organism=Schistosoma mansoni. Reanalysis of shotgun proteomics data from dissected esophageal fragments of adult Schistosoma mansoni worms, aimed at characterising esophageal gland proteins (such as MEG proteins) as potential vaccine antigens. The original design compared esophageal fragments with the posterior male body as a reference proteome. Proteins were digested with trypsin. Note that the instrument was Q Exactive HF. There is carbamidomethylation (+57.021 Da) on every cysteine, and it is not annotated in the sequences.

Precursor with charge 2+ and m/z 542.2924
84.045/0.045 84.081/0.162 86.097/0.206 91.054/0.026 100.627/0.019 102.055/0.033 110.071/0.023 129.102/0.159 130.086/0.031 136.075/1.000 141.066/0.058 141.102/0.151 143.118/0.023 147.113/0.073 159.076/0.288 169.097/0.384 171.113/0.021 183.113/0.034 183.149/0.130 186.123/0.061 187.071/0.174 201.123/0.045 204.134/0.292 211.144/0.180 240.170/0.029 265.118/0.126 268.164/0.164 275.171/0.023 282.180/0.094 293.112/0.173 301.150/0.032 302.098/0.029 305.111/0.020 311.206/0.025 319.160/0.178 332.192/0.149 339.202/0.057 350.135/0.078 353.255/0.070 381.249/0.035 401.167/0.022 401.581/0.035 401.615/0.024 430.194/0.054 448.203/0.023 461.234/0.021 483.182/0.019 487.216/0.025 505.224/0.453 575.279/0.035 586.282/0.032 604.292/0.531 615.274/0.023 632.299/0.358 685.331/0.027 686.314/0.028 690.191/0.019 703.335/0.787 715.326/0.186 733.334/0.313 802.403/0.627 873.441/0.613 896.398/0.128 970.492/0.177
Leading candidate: LPAVAGNEGAGK (almost certain)
PTMs: none; Calculated mass: 1082.5720 Da; Share of listed intensity explained: 55%; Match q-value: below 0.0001; Neutral mass: 1082.570 Da
Fragment ions: 84.045 imm. E-H2O; 84.081 imm. K-NH3; 86.097 imm. L/I; 102.055 imm. E; 129.102 y1-H2O; 130.086 y1-NH3; 141.102 internal PA-CO; 143.118 internal AV-CO; 147.113 y1; 169.097 internal PA; 171.113 internal AV; 183.149 a2; 186.123 y2-H2O; 204.134 y2; 211.144 b2; 268.164 internal PAV; 275.171 y3; 282.180 b3; 332.192 y4; 339.202 internal PAVA; 353.255 a4; 381.249 b4; 461.234 y5; 575.279 y6; 615.274 y7-NH3; 632.299 y7; 685.331 y8-H2O; 686.314 y8-NH3; 703.335 y8; 802.403 y9; 873.441 y10; 970.492 y11
Another precursor seems to contribute: DAYEVGEDGK (2+), giving 187.071 b2; 319.160 y3; 350.135 b3; 448.203 y4; 505.224 y5; 604.292 y6; 733.334 y7; 896.398 y8